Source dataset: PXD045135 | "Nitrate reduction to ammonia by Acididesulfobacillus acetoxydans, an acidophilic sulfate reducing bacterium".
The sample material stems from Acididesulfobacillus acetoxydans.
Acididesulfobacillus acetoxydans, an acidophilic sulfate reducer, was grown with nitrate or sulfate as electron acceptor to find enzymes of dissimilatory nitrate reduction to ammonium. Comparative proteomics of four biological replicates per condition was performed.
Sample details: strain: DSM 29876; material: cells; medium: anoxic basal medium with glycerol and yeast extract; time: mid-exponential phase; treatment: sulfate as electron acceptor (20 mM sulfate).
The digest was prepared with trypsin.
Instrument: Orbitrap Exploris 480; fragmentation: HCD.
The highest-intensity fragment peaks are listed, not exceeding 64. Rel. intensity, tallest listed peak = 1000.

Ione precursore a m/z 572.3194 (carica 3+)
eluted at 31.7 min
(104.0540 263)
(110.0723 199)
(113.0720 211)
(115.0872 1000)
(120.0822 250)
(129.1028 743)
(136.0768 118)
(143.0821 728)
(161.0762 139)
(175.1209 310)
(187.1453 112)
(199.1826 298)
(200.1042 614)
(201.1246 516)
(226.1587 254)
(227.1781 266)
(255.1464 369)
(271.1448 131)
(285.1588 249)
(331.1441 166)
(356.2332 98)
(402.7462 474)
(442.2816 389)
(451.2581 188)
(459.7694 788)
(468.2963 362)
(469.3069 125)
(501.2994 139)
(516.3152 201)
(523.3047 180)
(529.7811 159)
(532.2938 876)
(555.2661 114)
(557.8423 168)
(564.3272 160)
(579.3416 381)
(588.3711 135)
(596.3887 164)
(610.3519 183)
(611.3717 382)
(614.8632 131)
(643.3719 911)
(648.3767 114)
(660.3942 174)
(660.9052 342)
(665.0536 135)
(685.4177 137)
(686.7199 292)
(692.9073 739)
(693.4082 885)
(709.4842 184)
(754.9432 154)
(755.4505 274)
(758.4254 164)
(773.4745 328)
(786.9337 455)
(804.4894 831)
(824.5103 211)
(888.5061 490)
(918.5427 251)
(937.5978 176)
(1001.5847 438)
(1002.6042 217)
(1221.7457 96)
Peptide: AAGMVGNLLDLKPLM[+15.9949]R
ID confidence: near certain
Competing matches: none
Chemical formula: C74H131N21O21S2
Theoretical neutral mass: 1713.9270 Da
Intensity explained: 53%
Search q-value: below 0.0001
Species: Acididesulfobacillus acetoxydans
Residues whose order the peaks leave open: P13-M15
Ion assignments: 175.1209 -> y1, 532.2938 -> y4, 660.3942 -> y5, 773.4745 -> y6, 888.5061 -> y7, 1001.5847 -> y8, 501.2994 -> y8^2, 557.8423 -> y9^2, 614.8632 -> y10^2, 643.3719 -> y11^2, 692.9073 -> y12^2, 758.4254 -> y13^2, 786.9337 -> y14^2, 143.0821 -> b2, 200.1042 -> b3, 331.1441 -> b4, 468.2963 -> y4-CH4SO, 596.3887 -> y5-CH4SO, 1221.7457 -> y11-CH4SO, 611.3717 -> y11-CH4SO^2, 660.9052 -> y12-CH4SO^2, 754.9432 -> y14-CH4SO^2, 115.0872 -> a2, 285.1588 -> internal GNL, 104.0540 -> Imm-M, 693.4082 -> y12^2 iso1, 755.4505 -> y14-CH4SO^2 iso1